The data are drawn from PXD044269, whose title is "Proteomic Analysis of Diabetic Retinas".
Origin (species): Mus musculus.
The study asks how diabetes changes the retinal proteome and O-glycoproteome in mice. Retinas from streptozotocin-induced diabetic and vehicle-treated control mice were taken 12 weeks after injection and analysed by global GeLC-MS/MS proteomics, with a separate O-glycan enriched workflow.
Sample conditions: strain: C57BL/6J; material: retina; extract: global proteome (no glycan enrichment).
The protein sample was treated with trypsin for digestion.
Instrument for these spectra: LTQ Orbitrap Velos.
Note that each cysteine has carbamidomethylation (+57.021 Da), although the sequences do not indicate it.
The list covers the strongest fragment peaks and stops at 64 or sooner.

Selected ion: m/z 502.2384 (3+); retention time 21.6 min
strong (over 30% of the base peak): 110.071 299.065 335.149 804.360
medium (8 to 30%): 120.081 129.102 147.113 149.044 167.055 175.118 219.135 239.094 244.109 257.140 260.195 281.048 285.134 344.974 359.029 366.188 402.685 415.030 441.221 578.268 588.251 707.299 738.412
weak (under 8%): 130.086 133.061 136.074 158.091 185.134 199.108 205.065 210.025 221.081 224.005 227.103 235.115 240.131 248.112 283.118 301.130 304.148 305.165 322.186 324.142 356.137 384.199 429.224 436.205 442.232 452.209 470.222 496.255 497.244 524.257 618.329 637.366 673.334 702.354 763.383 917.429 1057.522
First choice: HFVGM(+15.99)LPEKDCR
Conf.: very strong, 99%
PTMs: oxidation on M5
Calculated monoisotopic mass: 1503.6963 Da
Precursor error: -1.9 ppm
Matched intensity: 45%
Bonds covered: 9 of 11
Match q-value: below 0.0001
Protein's organism: Mus musculus
Measured neutral mass: 1503.693 Da
Residues the ladder does not order: H1-F2, K9-D10
Fragment ions: 110.071 imm H, 120.081 imm F, 158.091 y1-NH3, 175.118 y1, 199.108 internal-PE-CO, 227.103 internal-PE, 257.140 a2, 285.134 b2, 335.149 y2, 366.188 b3-H2O, 384.199 b3, 402.685 y6++, 441.221 b4, 470.222 internal-PEKD, 524.257 b5-CH4SO, 578.268 y4, 588.251 b5, 707.299 y5, 804.360 y6, 917.429 y7